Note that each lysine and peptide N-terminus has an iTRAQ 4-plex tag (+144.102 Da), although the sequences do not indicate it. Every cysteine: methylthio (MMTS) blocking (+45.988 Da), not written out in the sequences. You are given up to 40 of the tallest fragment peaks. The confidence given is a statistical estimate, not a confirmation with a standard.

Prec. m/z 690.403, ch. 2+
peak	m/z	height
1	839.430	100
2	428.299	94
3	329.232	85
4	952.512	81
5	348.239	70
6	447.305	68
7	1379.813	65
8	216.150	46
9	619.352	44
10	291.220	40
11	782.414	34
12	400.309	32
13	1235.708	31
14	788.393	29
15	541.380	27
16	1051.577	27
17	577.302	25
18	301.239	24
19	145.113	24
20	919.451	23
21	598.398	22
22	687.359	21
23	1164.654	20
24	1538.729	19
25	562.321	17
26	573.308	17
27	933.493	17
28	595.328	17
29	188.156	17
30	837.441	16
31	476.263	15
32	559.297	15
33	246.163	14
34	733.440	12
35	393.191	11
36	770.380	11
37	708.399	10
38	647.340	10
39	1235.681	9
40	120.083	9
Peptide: ALVLGYGDVGK
Assignment confidence: 0.99
Calculated monoisotopic mass: 1378.8064 Da; Intensity explained: 71%; Cleavages seen: 10 of 10; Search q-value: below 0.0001; From protein: Adenosylhomocysteinase (ahcY, A0A2W1K676)
Assignments: y7 (839.430), b3 (428.299), b2 (329.232), y8 (952.512), y2 (348.239), y3 (447.305), prec (1379.813), b1 (216.150), y5 (619.352), y1 (291.220), y6 (782.414), a3 (400.309), b4 (541.380), y9 (1051.577), a2 (301.239), b5 (598.398), y10 (1164.654), y4 (562.321)

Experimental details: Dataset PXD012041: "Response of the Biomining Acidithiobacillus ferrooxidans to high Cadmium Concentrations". Species sampled: Acidithiobacillus ferrooxidans ATCC 53993. Experimental condition: strain: ATCC 53993; material: cells; itraq mix: control (114), adapted to 100 mM CdSO4 (115), 60 min shock in 75 mM CdSO4 (116). Proteolytic enzyme: trypsin. The mass spectrometer was TripleTOF 5600.